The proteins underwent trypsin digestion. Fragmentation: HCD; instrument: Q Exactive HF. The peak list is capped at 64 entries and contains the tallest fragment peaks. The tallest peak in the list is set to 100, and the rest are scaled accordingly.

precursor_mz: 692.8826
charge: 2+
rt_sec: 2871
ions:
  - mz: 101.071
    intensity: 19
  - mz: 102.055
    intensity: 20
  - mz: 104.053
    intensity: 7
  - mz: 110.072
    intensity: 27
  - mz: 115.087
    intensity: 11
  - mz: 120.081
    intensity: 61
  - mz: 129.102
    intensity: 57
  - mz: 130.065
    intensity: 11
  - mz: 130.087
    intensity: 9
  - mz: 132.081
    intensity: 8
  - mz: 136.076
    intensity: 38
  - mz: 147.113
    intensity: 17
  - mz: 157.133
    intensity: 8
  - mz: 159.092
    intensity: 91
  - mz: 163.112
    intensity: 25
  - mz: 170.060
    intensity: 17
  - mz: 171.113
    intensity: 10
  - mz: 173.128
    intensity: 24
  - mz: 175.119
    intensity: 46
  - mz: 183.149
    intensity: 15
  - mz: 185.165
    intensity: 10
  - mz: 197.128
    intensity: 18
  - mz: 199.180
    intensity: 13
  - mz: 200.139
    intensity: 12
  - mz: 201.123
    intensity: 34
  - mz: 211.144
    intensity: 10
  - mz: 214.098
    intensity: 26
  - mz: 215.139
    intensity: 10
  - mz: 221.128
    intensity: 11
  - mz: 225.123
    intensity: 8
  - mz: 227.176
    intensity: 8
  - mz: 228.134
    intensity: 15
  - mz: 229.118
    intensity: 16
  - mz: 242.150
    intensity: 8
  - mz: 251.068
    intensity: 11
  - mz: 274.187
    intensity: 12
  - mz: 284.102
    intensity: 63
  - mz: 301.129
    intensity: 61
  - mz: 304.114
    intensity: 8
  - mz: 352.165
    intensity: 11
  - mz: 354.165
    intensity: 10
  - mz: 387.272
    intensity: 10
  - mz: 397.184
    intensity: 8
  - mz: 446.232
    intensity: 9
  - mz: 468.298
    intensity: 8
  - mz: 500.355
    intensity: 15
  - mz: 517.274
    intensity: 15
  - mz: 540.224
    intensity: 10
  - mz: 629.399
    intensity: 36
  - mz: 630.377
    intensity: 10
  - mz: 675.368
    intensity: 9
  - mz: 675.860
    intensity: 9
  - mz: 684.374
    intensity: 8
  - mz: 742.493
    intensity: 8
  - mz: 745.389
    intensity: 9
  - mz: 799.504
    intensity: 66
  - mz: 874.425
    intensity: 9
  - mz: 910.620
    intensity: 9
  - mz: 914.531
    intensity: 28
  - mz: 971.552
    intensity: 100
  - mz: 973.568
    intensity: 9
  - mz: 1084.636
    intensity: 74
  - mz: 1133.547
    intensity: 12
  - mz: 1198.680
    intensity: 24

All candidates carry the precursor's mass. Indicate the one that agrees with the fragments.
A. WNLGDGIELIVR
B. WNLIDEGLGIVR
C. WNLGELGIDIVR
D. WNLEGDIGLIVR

Option A, WNLGDGIELIVR.

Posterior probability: 0.99
Peak assignments:
102.055	imm(E)
159.092	imm(W)
171.113	int. LG
175.119	y(1)
199.180	int. LI-CO
200.139	int. NL-CO
227.176	int. LI
228.134	int. NL
274.187	y(2)
284.102	b(2)-NH3
301.129	b(2)
387.272	y(3)
397.184	b(3)-NH3
500.355	y(4)
629.399	y(5)
684.374	p-NH3++
799.504	y(7)
914.531	y(8)
971.552	y(9)
1084.636	y(10)
1198.680	y(11)